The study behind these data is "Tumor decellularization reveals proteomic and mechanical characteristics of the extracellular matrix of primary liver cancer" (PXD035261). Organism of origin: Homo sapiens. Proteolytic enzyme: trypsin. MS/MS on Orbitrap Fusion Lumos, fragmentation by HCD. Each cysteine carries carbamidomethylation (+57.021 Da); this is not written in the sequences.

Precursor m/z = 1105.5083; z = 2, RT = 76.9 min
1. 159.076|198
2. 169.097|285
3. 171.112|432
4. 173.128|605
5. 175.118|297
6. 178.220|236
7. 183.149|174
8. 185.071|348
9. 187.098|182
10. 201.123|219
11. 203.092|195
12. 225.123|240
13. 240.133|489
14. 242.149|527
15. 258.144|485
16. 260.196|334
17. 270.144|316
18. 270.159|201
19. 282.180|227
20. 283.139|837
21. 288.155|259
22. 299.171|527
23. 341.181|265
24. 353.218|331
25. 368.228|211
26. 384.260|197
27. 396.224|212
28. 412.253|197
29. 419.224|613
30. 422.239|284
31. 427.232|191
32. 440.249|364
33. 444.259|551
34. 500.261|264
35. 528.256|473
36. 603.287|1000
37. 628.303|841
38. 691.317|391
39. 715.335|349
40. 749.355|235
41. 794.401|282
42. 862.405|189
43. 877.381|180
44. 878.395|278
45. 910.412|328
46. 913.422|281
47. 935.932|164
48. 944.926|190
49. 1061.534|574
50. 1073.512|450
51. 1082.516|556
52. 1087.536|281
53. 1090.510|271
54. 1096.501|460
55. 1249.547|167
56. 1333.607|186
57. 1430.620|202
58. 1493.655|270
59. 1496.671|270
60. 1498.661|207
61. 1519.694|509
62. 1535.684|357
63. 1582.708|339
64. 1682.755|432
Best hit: no reliable match
Precursor neutral mass: 2209.002 Da